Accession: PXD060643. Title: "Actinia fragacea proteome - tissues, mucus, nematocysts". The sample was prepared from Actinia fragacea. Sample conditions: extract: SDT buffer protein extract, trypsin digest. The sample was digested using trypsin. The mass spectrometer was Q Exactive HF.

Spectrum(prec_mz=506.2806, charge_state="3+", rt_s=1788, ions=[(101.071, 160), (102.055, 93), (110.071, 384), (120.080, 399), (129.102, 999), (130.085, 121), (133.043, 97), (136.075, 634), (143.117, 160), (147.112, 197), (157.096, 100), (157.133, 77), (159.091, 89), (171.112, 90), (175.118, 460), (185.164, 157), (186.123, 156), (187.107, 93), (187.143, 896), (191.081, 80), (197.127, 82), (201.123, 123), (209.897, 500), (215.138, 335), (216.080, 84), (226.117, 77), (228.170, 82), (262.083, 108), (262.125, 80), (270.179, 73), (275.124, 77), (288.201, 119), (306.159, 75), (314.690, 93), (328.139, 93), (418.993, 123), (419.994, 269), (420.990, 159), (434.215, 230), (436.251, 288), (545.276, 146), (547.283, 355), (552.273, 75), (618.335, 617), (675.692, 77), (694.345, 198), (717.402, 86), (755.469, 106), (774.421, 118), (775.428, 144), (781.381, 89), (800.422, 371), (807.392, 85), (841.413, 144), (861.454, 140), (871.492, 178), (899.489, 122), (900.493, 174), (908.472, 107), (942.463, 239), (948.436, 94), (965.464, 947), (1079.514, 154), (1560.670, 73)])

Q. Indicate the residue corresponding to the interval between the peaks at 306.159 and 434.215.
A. gap=128.056; residue=glutamine (Q); residue mass=128.059

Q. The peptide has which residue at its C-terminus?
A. Arginine, written R.

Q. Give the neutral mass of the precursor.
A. With 1.00728 as the proton mass, (m/z − 1.00728) × 3 = 1515.820 Da.

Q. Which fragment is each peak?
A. 175.118 y1, 306.159 y2, 434.215 y3, 618.335 y5, 717.402 y6, 774.421 y7, 861.454 y8, 800.422 b7, 899.489 b8, 871.492 a8, 101.071 Imm-Q, 102.055 Imm-E

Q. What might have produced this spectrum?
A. KREEISGVLAQMR (almost certain, 99%)

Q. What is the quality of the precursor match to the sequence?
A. +0.5 ppm, based on a calculated m/z of 506.2803.